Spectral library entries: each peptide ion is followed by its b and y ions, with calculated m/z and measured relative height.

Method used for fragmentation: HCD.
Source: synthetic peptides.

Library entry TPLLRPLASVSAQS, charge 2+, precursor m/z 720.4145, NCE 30
106.050  0.059 "y1"
199.108  0.177 "b2"
234.108  0.794 "y2"
305.146  0.147 "y3"
312.192  0.221 "b3"
392.178  0.118 "y4"
396.261  0.015 "b7^2+"
425.276  0.118 "b4"
431.779  0.103 "b8^2+"
475.295  0.471 "b9^2+"
491.246  0.029 "y5"
524.829  0.309 "b10^2+"
568.345  0.632 "b11^2+"
578.278  0.029 "y6"
581.377  0.471 "b5"
603.864  0.118 "b12^2+"
667.893  0.088 "b13^2+"
791.514  0.132 "b7"
859.452  0.074 "y9"
862.551  0.382 "b8"
949.583  0.500 "b9"
1015.553  0.088 "y10"
1048.651  0.897 "b10"
1128.637  0.074 "y11"
1135.683  0.559 "b11"
1206.720  1.000 "b12"
1241.721  0.059 "y12"

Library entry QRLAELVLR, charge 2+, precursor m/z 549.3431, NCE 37
175.119  1.000 "y1"
285.167  0.190 "b2"
288.203  0.140 "y2"
299.669  0.040 "b5^2+"
356.211  0.050 "b6^2+"
387.271  0.140 "y3"
398.251  0.020 "b3"
469.288  0.030 "b4"
485.314  0.090 "y8^2+"
500.355  0.430 "y4"
598.331  0.480 "b5"
629.398  0.280 "y5"
700.435  0.580 "y6"
711.415  0.560 "b6"
810.483  0.520 "b7"
813.519  0.750 "y7"
923.567  0.210 "b8"

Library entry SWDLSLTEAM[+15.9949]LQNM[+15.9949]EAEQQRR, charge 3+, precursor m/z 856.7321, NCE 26
175.119  0.040 "y1"
274.119  0.650 "b2"
389.146  1.000 "b3"
502.230  0.120 "b4"
589.262  0.070 "b5"
653.302  0.020 "y10^2+"
702.346  0.020 "b6"
709.844  0.040 "y11^2+"
783.362  0.080 "y12^2+"
818.880  0.240 "y13^2+"
883.401  0.270 "y14^2+"
933.925  0.670 "y15^2+"
990.467  0.490 "y16^2+"
1003.473  0.120 "b9"
1033.983  0.900 "y17^2+"
1090.525  0.310 "y18^2+"
1148.039  0.660 "y19^2+"

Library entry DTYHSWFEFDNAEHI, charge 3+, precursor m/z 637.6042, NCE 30
132.102  0.220 "y1"
217.082  0.080 "b2"
259.106  0.100 "b4^2+"
269.161  0.970 "y2"
398.203  0.280 "y3"
423.193  0.240 "y7^2+"
469.241  0.250 "y4"
517.204  0.280 "b4"
533.717  0.110 "b8^2+"
583.283  0.680 "y5"
604.236  0.380 "b5"
698.310  1.000 "y6"
790.315  0.430 "b6"
845.379  0.910 "y7"
937.384  0.510 "b7"
974.421  0.260 "y8"
1066.427  0.570 "b8"
1213.495  0.060 "b9"

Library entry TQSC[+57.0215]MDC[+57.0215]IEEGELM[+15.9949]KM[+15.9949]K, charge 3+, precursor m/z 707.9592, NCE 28
147.113  0.021 "y1"
230.114  0.596 "b2"
294.148  0.032 "y2"
317.146  0.064 "b3"
422.243  0.032 "y3"
434.717  0.021 "y7^2+"
499.238  0.032 "y8^2+"
563.760  0.032 "y9^2+"
569.279  0.032 "y4"
620.302  0.011 "y10^2+"
682.363  0.021 "y5"
700.317  0.064 "y11^2+"
723.244  0.011 "b6"
757.830  0.106 "y12^2+"
811.405  0.011 "y6"
823.351  0.117 "y13^2+"
868.427  0.074 "y7"
903.366  0.181 "y14^2+"
946.882  1.000 "y15^2+"
997.469  0.053 "y8"
1126.512  0.074 "y9"
1239.596  0.011 "y10"